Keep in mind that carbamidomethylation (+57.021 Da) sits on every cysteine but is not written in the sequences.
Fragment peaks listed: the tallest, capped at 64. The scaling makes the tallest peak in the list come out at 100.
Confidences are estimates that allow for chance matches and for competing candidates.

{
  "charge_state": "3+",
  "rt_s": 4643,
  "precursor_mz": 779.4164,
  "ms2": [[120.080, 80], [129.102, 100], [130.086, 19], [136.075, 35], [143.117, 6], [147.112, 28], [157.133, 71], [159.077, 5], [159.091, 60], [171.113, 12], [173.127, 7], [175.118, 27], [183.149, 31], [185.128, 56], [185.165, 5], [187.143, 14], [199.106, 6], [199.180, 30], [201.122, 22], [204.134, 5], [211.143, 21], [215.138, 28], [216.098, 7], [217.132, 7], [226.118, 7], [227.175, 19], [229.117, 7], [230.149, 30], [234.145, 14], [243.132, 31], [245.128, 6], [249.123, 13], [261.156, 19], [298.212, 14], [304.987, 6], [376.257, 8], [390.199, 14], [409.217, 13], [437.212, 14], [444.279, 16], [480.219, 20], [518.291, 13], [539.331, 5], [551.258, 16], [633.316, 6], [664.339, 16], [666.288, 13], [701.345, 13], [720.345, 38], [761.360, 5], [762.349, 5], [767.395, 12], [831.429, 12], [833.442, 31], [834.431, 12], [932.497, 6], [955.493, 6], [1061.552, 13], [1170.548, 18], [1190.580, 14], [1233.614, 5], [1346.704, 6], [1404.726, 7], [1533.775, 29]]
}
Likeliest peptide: ALIEFTKPFVEEVISDKENK [0.99]
Modified residues: none | Bonds covered: 15 of 19 | Protein: Glomulin (Glmn, Q8BZM1) | Protein's organism: Mus musculus
Marked peaks:
120.080 imm. F
129.102 y1-H2O
130.086 y1-NH3
147.112 y1
157.133 a2
185.128 b2
261.156 y2
298.212 b3
390.199 y3
518.291 y4
633.316 y5
701.345 internal PFVEEV
720.345 y6
767.395 y13^2+
831.429 y14^2+
833.442 y7
932.497 y8
955.493 y16^2+
1061.552 y9
1190.580 y10
1404.726 b12
1533.775 y13

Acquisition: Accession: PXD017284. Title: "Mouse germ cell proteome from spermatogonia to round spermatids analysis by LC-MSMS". Species sampled: Mus musculus. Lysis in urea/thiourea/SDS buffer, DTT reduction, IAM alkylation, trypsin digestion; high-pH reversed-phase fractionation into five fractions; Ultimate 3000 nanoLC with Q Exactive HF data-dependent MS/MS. Conditions of this sample: material: male germ cells; fraction: fraction 3. The enzyme used for digestion was trypsin. Instrument: Q Exactive HF; fragmentation: HCD.